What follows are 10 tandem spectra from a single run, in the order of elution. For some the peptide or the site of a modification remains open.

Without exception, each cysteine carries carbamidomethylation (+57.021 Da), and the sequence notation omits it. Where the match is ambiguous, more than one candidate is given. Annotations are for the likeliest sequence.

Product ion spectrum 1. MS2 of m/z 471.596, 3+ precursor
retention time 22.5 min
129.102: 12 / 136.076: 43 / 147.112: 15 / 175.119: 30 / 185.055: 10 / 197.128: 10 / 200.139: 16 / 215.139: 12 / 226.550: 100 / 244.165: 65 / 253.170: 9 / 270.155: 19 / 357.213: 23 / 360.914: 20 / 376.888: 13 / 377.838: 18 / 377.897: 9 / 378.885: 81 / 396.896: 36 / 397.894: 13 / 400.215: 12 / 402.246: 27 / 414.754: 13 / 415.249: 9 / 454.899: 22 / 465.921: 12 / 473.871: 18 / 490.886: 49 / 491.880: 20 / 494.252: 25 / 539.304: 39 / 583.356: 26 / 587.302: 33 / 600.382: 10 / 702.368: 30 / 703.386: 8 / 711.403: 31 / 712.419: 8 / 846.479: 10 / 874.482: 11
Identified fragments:
- y1, 175.119
- y3, 402.246
- y4, 539.304
- y4++, 270.155
- y5, 702.368
- b5, 583.356
- b7, 874.482
- a7, 846.479
- parent-NH3+++, 465.921
- Imm-Y, 136.076
Interpretation: IRAELQYHNIR
Certainty: 0.99
Could also be: none

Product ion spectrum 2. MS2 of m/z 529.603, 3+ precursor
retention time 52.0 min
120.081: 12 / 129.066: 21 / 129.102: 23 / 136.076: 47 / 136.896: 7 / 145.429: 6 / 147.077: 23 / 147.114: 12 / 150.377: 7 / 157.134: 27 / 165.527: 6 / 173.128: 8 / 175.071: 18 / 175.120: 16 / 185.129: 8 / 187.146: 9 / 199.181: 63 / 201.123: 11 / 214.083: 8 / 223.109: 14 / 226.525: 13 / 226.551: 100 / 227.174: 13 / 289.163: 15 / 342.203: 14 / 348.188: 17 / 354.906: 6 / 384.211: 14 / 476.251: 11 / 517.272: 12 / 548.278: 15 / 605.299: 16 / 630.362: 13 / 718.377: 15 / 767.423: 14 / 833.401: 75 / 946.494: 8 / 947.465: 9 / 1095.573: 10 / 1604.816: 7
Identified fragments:
- y1, 175.120
- y3, 289.163
- y5, 517.272
- y6, 630.362
- y7, 767.423
- y7++, 384.211
- y11, 1095.573
- y11++, 548.278
- b2, 129.066
- int. IID, 342.203
- Imm-Y, 136.076
Interpretation: AGSYIDGGVHIIDGGR
Certainty: 0.90
Could also be: none

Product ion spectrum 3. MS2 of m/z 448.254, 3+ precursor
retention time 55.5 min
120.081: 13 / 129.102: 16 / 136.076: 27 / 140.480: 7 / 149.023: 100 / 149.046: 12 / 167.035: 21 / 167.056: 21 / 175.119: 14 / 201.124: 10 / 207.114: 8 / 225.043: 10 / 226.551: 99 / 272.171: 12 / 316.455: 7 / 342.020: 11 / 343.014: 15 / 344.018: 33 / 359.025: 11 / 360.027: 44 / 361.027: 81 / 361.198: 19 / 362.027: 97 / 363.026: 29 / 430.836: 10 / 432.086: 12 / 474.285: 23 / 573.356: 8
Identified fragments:
- y1, 175.119
- y2, 361.198
- y3, 474.285
- y4, 573.356
Interpretation: KDEIVANVIWR
Certainty: 0.90
Could also be: none

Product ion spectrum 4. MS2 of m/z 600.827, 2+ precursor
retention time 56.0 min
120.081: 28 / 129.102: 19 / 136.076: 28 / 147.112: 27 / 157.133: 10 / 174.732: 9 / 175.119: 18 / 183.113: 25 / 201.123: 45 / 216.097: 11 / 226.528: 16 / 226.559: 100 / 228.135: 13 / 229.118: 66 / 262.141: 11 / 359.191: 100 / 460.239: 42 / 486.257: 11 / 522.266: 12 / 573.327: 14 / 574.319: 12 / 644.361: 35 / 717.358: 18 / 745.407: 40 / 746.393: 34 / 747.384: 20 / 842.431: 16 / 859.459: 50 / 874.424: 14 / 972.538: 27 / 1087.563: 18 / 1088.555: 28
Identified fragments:
- y1, 147.112
- y2, 262.141
- y3, 359.191
- y4, 460.239
- y5, 573.327
- y6, 644.361
- y7, 745.407
- y8, 859.459
- y9, 972.538
- y10, 1087.563
- b2, 229.118
- y1-H2O, 129.102
- y8-NH3, 842.431
- a2, 201.123
- int. NT, 216.097
- int. LN, 228.135
Interpretation: LDLNTALTPDK
Certainty: 0.99
Could also be: none

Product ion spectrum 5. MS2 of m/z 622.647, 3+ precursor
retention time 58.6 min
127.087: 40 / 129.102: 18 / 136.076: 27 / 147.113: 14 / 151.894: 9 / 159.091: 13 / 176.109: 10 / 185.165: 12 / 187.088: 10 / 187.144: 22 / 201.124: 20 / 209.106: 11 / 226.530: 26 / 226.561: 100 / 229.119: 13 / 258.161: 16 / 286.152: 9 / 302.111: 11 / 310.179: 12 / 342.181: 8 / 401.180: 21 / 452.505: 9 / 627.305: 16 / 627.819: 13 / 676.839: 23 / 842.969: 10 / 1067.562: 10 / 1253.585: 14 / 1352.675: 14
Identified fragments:
- y1, 147.113
- y2, 310.179
- y11, 1253.585
- y11++, 627.305
- y12, 1352.675
- y12++, 676.839
- b2, 286.152
- b3, 401.180
- y1-H2O, 129.102
- a2, 258.161
- Imm-Y, 136.076
- Imm-W, 159.091
Interpretation: VWDIVGEDQSLKGEYK
Certainty: 0.90
Could also be: none

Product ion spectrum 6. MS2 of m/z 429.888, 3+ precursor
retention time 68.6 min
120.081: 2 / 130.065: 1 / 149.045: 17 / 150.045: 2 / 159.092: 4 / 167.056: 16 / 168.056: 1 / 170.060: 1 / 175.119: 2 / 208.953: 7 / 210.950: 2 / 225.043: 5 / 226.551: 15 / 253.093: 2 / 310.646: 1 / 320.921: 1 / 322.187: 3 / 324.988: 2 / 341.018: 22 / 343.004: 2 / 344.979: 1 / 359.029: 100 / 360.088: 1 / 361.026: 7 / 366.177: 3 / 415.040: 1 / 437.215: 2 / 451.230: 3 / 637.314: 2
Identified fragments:
- y1, 175.119
- y2, 322.187
- y3, 451.230
- y4, 637.314
- b2, 253.093
- b3, 366.177
- b4, 437.215
- y4-NH3++, 310.646
- Imm-F, 120.081
- Imm-W, 159.092
Interpretation: DHLALTWEFR
Certainty: 0.90
Could also be: none

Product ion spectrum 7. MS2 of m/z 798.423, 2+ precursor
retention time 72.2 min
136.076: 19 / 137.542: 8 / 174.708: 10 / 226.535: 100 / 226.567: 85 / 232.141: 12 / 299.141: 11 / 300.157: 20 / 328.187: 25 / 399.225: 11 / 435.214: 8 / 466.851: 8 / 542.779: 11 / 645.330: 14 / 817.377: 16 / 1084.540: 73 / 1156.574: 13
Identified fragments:
- y2, 232.141
- y7, 645.330
- y9, 817.377
- y12, 1084.540
- y12++, 542.779
- b3, 328.187
- int. DLA, 300.157
Interpretation: VLDLAPGIGDVAGADGR
Certainty: 0.90
Could also be: none

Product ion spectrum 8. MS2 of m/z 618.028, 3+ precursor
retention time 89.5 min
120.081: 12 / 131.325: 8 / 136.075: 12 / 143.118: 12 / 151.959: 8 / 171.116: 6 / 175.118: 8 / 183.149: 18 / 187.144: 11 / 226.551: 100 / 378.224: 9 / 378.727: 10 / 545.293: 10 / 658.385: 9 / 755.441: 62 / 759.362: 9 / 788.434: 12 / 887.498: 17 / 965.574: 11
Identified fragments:
- y1, 175.118
- y5, 658.385
- y6, 755.441
- y6++, 378.224
- y8, 965.574
- b2, 171.116
- b7, 788.434
- b8, 887.498
- a2, 143.118
- Imm-F, 120.081
Interpretation: GINLDKFVPIPLEQLR
Certainty: 0.90
Could also be: none

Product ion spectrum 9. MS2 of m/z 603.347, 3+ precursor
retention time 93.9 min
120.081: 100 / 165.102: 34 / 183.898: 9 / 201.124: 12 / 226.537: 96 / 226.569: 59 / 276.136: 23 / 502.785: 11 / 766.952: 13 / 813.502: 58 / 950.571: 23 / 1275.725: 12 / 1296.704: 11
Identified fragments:
- y7, 813.502
- y8, 950.571
- y13++, 766.952
- b2, 276.136
- Imm-F, 120.081
Interpretation: FQLDLLQHPMLLIAR
Certainty: 0.60
Could also be: something else (confidence 0.40)

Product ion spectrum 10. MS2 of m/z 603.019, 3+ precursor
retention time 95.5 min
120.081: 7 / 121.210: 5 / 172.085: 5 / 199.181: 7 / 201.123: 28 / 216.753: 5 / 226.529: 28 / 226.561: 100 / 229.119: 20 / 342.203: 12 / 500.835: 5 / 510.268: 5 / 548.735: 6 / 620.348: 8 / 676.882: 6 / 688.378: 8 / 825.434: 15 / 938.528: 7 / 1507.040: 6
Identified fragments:
- y6, 688.378
- y7, 825.434
- y8, 938.528
- y11++, 620.348
- y12++, 676.882
- b2, 229.119
- b3, 342.203
- a2, 201.123
Interpretation: DLLLISTLLHQSQAVR
Certainty: 0.90
Could also be: none

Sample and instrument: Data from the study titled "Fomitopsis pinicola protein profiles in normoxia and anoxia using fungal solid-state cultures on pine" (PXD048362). This sample is of Fomitopsis pinicola origin. Digestion: trypsin. Source instrument: Orbitrap Exploris 480.